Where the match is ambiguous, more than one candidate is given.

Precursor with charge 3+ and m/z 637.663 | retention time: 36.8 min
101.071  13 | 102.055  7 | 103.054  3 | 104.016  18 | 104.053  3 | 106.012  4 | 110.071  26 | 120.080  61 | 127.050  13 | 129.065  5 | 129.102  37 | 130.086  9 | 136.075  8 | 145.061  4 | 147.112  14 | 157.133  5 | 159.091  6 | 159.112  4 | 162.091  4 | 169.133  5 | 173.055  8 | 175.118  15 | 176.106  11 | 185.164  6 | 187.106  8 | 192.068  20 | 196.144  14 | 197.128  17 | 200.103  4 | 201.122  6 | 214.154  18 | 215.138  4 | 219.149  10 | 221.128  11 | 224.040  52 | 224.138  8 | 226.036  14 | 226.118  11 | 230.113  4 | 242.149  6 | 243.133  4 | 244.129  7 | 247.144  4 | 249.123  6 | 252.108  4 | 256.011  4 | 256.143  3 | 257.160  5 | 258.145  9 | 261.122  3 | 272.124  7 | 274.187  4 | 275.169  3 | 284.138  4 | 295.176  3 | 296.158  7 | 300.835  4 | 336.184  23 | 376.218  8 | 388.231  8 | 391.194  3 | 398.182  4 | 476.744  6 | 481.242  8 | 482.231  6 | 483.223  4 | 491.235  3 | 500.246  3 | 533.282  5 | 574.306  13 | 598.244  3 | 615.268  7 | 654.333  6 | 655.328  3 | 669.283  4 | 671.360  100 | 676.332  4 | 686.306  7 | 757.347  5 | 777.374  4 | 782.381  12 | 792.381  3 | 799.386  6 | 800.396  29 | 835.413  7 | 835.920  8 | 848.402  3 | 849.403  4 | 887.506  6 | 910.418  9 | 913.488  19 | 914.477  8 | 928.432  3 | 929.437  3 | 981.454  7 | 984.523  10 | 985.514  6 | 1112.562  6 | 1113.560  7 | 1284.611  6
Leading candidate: QLAADKGDQALEPWNVR (prob. 0.99)
PTMs: none; Chemical formula: C83H131N25O27; Intensity explained: 37%; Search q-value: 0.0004
Explained peaks:
y(1) 175.118
y(2) 274.187
y(3) 388.231
y(4) 574.306
y(5) 671.360
y(5)^2 336.184
y(6) 800.396
y(7) 913.488
y(8) 984.523
y(11) 1284.611
y(15)^2 835.413
b(2) 242.149
b(8) 799.386
y(2)-17 257.160
y(5)-17 654.333
b(2)-18 224.138
b(3)-18 295.176
b(3)-17 296.158
b(5)-18 481.242
b(8)-18^2 391.194
b(9)-17 910.418
b(10)-17 981.454
b(10)-17^2 491.235
a(1) 101.071
a(2) 214.154
int(PWN) 398.182
imm(E) 102.055
imm(W) 159.091
y(15)^2 M+1 835.920

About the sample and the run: Proteins were subjected to digestion with trypsin. Mass spectrometer: Q Exactive HF.